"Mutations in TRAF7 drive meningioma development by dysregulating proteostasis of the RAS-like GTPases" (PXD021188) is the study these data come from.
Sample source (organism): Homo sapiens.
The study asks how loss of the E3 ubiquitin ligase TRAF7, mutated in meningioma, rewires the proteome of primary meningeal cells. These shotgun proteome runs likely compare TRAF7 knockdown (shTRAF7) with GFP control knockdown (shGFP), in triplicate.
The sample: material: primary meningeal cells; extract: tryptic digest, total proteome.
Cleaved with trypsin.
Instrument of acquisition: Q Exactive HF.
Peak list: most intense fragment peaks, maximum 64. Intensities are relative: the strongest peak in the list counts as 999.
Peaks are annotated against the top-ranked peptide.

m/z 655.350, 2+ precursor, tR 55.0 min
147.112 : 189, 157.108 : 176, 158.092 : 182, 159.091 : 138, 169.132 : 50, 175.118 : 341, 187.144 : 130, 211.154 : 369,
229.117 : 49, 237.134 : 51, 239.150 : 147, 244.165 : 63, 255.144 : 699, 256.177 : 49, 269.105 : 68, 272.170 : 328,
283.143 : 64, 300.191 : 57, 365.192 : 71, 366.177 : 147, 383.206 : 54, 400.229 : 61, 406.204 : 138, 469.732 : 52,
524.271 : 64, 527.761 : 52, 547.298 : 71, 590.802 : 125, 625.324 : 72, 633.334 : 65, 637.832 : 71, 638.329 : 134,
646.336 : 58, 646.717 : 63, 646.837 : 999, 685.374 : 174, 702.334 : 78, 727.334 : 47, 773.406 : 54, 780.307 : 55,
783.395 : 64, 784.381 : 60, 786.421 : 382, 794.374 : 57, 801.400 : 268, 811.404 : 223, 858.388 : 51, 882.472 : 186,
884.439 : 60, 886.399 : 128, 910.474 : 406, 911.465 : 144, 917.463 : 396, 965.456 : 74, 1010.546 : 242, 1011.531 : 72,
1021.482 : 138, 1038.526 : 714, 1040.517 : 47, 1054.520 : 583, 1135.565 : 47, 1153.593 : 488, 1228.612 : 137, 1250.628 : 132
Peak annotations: 175.118 [y1]; 272.170 [y2]; 400.229 [y3]; 685.374 [y5]; 786.421 [y6]; 917.463 [y7]; 1054.520 [y8]; 527.761 [y8++]; 1153.593 [y9]; 256.177 [b2]; 524.271 [b4]; 625.324 [b5]; 811.404 [b6]; 406.204 [b6++]; 910.474 [b7]; 1038.526 [b8]; 1135.565 [b9]; 157.108 [y1-H2O]; 158.092 [y1-NH3]; 255.144 [y2-NH3]; 383.206 [y3-NH3]; 239.150 [b2-NH3]; 794.374 [b6-NH3]; 882.472 [a7]; 646.336 [p-H2O++]; 646.837 [p-NH3++]; 237.134 [VH internal]; 269.105 [HM internal]; 159.091 [imm. W]
Best match: RVHMTWVQPR
Confidence: 0.99
Calculated mass: 1308.6873 Da
Cleavages seen: 9 of 9
Organism: Homo sapiens
Neutral mass: 1308.685 Da
Residues whose order the peaks leave open: none